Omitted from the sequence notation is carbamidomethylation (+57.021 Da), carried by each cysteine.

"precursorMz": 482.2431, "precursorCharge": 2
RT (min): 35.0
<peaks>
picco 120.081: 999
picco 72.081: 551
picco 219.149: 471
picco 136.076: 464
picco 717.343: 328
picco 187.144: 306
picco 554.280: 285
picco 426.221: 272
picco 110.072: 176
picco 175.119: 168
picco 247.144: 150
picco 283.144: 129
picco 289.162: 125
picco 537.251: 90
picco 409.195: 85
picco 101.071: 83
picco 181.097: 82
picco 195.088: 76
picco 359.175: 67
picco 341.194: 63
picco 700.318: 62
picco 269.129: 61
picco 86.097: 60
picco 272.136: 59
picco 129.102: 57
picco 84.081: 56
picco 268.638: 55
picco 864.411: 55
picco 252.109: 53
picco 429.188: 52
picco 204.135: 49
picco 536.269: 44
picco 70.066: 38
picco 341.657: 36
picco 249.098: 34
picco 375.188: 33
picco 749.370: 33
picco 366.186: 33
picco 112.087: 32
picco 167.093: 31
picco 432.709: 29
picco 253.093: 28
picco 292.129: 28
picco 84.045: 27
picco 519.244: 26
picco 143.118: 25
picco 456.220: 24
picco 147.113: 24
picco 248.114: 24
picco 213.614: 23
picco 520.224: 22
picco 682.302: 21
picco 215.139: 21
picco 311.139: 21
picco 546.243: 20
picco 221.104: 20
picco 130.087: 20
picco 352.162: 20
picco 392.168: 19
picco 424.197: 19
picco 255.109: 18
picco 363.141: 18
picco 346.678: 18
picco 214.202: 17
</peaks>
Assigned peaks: 175.119 y1, 289.162 y2, 426.221 y3, 554.280 y4, 717.343 y5, 359.175 y5²⁺, 864.411 y6, 432.709 y6²⁺, 247.144 b2, 272.136 y2-NH3, 409.195 y3-NH3, 536.269 y4-H2O, 537.251 y4-NH3, 269.129 y4-NH3²⁺, 700.318 y5-NH3, 424.197 y6-NH3²⁺, 219.149 a2, 252.109 int(HN), 283.144 int(FY-CO), 292.129 int(YQ), 311.139 int(FY), 429.188 int(YQH), 72.081 imm V, 84.045 imm Q-NH3, 101.071 imm Q, 110.072 imm H, 112.087 imm R-NH3, 120.081 imm F, 136.076 imm Y
Candidate sequences:
- VFYQHNR [0.99]
Modified residues: none
Elemental formula: C44H62N14O11
Precursor error: -0.6 ppm
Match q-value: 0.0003
Protein's organism: Staphylococcus aureus

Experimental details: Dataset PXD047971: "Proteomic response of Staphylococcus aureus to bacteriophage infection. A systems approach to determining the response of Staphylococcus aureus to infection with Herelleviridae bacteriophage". Species of origin: Staphylococcus aureus. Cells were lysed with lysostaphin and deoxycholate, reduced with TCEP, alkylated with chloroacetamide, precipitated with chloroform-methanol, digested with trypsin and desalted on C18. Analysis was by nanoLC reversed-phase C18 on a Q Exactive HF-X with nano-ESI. The sample: strain: SA191REV (sequence type 239); material: cells; medium: LB. Proteins were proteolysed with trypsin.